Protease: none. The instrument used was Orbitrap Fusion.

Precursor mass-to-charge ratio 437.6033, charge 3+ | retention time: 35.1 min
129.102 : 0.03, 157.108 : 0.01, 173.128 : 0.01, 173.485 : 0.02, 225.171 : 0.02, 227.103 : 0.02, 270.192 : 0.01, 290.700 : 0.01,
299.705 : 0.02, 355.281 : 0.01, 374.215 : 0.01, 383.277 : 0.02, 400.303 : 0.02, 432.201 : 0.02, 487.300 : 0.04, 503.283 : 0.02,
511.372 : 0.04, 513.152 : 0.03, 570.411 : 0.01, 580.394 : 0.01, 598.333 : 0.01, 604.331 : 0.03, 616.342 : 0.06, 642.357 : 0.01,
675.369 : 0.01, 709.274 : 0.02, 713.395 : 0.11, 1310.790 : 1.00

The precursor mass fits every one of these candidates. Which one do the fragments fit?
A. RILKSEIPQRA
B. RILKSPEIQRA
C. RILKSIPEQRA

RILKSPEIQRA, labeled B.

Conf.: confident
Fragment ions:
270.192 b2
290.700 b5-H2O++
299.705 b5++
355.281 a3
374.215 y3
383.277 b3
487.300 y4
511.372 b4
580.394 b5-H2O
598.333 y5-H2O
616.342 y5
713.395 y6
1310.790 precursor